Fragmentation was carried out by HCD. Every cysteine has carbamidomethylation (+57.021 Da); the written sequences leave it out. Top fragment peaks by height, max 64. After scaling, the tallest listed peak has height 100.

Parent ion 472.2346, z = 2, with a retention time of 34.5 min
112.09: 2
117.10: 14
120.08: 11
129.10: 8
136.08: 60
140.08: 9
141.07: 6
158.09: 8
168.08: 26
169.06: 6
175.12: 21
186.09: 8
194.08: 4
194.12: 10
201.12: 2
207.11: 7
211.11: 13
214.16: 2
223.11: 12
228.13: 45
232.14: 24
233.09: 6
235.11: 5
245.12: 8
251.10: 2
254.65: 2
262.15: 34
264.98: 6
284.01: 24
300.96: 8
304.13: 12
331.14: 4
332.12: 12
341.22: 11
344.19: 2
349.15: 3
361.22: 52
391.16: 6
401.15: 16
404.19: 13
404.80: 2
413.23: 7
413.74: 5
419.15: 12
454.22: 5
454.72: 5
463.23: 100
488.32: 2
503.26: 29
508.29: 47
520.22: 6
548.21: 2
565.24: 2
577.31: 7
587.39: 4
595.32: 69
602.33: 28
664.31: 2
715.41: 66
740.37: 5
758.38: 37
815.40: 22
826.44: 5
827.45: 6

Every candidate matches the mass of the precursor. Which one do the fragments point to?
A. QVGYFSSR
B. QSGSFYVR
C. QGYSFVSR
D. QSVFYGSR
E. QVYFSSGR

C
Matched ions (b and y): 4 for A, 2 for B, 10 for C, 3 for D and 4 for E.

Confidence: 0.99
Fragment assignments: 175.12 = y1; 262.15 = y2; 361.22 = y3; 508.29 = y4; 254.65 = y4²⁺; 595.32 = y5; 758.38 = y6; 815.40 = y7; 186.09 = b2; 349.15 = b3; 245.12 = y2-NH3; 344.19 = y3-NH3; 577.31 = y5-H2O; 740.37 = y6-H2O; 168.08 = b2-H2O; 169.06 = b2-NH3; 331.14 = b3-H2O; 332.12 = b3-NH3; 419.15 = b4-NH3; 565.24 = b5-H2O; 664.31 = b6-H2O; 158.09 = a2; 463.23 = p-H2O²⁺; 207.11 = int SF-CO; 223.11 = int YS-CO; 233.09 = int YS-H2O; 235.11 = int SF; 251.10 = int YS; 112.09 = Imm-R-NH3; 120.08 = Imm-F; 136.08 = Imm-Y